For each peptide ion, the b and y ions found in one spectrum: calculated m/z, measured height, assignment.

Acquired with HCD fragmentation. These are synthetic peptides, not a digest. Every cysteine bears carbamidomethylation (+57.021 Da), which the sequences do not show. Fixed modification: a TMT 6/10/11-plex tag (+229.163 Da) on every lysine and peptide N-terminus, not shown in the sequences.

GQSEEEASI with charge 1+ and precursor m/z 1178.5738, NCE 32
287.19 18 b1+
415.25 34 b2+
502.28 19 b3+
631.32 46 b4+
760.37 66 b5+
889.41 100 b6+
960.45 73 b7+
1047.48 39 b8+

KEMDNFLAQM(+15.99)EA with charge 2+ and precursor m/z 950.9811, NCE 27
219.10 5 y2+
366.13 37 y3+
494.19 15 y4+
565.23 10 y5+
587.43 7 b1+
612.33 34 b6++
668.87 62 b7++
678.31 4 y6+
704.39 66 b8++
716.47 6 b2+
768.42 100 b9++
825.38 1 y7+
841.94 39 b10++
847.51 4 b3+
906.46 48 b11++
939.42 3 y8+
962.54 24 b4+
1076.58 7 b5+
1223.65 15 b6+
1336.73 25 b7+
1407.77 22 b8+
1535.83 8 b9+

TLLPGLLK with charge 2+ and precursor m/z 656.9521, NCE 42
331.22 61 b1+
376.28 43 y1+
378.76 2 y5++
444.30 100 b2+
489.36 22 y2+
557.39 58 b3+
602.44 8 y3+
659.47 14 y4+
711.46 9 b5+
756.52 100 y5+
824.54 7 b6+
869.60 11 y6+
937.63 2 b7+
982.69 4 y7+

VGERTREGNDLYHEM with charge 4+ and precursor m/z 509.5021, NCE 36
150.06 9 y1+
279.10 2 y2+
329.24 2 b1+
336.21 2 b4++
386.26 2 b2+
410.22 2 b9+++
416.16 5 y3+
448.57 100 b10+++
464.78 2 b6++
486.26 45 b11+++
515.30 4 b3+
540.62 78 b12+++
579.22 2 y4+
586.30 13 b13+++
614.83 1 b9++
629.32 2 b14+++
672.35 34 b10++
692.31 1 y5+
728.89 18 b11++
810.42 15 b12++

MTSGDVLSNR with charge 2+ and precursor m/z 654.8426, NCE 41
175.12 46 y1+
289.16 6 y2+
361.21 21 b1+
376.19 7 y3+
462.26 10 b2+
489.28 7 y4+
549.29 6 b3+
588.35 58 y5+
606.31 6 b4+
721.34 100 b5+
760.39 4 y7+
820.41 29 b6+
847.43 7 y8+
933.49 7 b7+
948.47 12 y9+
1020.52 2 b8+

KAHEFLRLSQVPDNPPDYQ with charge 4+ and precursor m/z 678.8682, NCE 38
147.08 62 y1+
294.22 8 b1++
310.14 99 y2+
329.74 6 b2++
398.27 6 b3++
462.79 11 b4++
514.32 8 b9+++
522.22 9 y4+
536.32 8 b5++
557.00 51 b10+++
587.43 8 b1+
590.03 52 b11+++
619.27 44 y5+
622.38 11 b12+++
660.72 100 b13+++
670.91 8 b7++
698.73 95 b14+++
770.97 10 b9++
835.00 62 b10++
884.54 44 b11++
924.57 5 b4+
990.58 45 b13++
1047.60 26 b14++

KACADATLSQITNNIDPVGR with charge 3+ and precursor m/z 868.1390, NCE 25
175.12 19 y1+
232.14 12 y2+
409.75 3 b3++
428.26 100 y4+
502.78 50 b5++
538.30 12 b6++
543.29 20 y5+
588.83 41 b7++
645.37 45 b8++
656.37 9 y6+
688.88 41 b9++
752.91 65 b10++
770.42 14 y7+
809.46 66 b11++
818.50 6 b3+
857.44 4 y16++
859.98 51 b12++
884.46 18 y8+
917.00 12 b13++
974.02 16 b14++
985.51 57 y9+
1004.56 5 b5+
1030.56 25 b15++
1088.08 71 b16++
1098.59 28 y10+
1186.14 8 b18++
1214.65 7 b19++
1226.65 8 y11+
1289.73 7 b8+
1313.68 25 y12+
1376.76 6 b9+
1598.85 7 y15+

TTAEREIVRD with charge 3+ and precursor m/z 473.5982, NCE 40
134.04 10 y1+
251.65 1 y4++
290.15 24 y2+
331.22 29 b1+
389.21 42 y3+
394.22 46 y6++
394.73 48 b5++
432.27 73 b2+
458.75 10 y7++
459.25 100 b6++
494.26 10 y8++
502.30 66 y4+
503.30 80 b3+
515.79 66 b7++
544.79 15 y9++
565.32 38 b8++
631.34 87 y5+
632.35 64 b4+
917.49 1 b6+
1030.57 2 b7+

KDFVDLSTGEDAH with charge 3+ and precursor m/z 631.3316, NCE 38
156.08 100 y1+
227.11 12 y2+
294.22 2 b1++
342.14 3 y3+
351.73 32 b2++
425.27 9 b3++
474.80 7 b4++
528.20 2 y5+
532.31 61 b5++
587.43 2 b1+
588.86 10 b6++
629.25 1 y6+
632.37 9 b7++
682.89 2 b8++
702.46 3 b2+
711.41 4 b9++
775.93 3 b10++
833.44 8 b11++
849.52 1 b3+
948.59 1 b4+
1063.62 4 b5+

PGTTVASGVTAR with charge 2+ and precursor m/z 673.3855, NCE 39
175.12 100 y1+
246.16 13 y2+
327.22 2 b1+
331.19 3 y7++
347.20 9 y3+
384.24 20 b2+
446.27 3 y4+
485.29 21 b3+
503.29 12 y5+
510.28 3 y11++
586.34 34 b4+
590.33 11 y6+
661.36 17 y7+
685.41 38 b5+
756.45 28 b6+
760.43 16 y8+
843.48 18 b7+
861.48 17 y9+
900.50 47 b8+
962.53 8 y10+
999.57 15 b9+
1019.55 18 y11+
1100.61 10 b10+
1171.65 18 b11+

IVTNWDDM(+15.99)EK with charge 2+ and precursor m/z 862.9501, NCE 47
343.25 100 b1+
376.28 29 y1+
442.32 42 b2+
505.32 15 y2+
543.37 16 b3+
657.41 15 b4+
958.52 4 b6+
1073.55 3 b7+